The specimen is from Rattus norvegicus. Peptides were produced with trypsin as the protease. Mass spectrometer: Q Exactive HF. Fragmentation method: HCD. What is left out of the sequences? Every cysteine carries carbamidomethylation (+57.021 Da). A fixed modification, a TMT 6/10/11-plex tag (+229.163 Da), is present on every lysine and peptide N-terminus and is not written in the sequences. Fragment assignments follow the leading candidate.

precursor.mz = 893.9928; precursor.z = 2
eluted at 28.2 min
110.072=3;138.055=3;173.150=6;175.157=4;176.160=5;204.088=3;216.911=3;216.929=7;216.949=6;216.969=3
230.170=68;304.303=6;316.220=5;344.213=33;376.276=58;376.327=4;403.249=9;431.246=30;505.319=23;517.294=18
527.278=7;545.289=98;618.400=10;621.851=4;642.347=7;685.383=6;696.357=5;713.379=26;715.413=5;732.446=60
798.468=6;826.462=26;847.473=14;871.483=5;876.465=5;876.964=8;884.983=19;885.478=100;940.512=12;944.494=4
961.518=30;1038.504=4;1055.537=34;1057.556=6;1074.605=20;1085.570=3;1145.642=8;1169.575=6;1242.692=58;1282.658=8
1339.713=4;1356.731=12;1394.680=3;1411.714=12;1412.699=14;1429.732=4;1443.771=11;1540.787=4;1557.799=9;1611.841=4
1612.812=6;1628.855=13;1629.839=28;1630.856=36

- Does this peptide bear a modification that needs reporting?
  No, none.

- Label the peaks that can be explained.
  376.276 y_1 +K, 505.319 y_2 +E, 618.400 y_3 +L, 732.446 y_4 +N, 847.473 y_5 +D, 961.518 y_6 +N, 1074.605 y_7 +L, 1145.642 y_8 +A, 1242.692 y_9 +P, 621.851 y_9(2+), 1356.731 y_10 +N, 1443.771 y_11 +S, 344.213 b_1 +N, 431.246 b_2 +S, 545.289 b_3 +N, 642.347 b_4 +P, 713.379 b_5 +A, 826.462 b_6 +L, 940.512 b_7 +N, 1055.537 b_8 +D, 1169.575 b_9 +N, 1282.658 b_10 +L, 1411.714 b_11 +E, 715.413 y_4-17, 944.494 y_6-17, 1339.713 y_10-17, 527.278 b_3-18, 696.357 b_5-17, 1038.504 b_8-17, 1394.680 b_11-17, 316.220 a_1, 403.249 a_2, 517.294 a_3, 685.383 a_5, 798.468 a_6, 884.983 precursor-18(2+), 885.478 precursor-17(2+), 230.170 intact tag

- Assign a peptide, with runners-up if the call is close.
  NSNPALNDNLEK (prob. 0.99)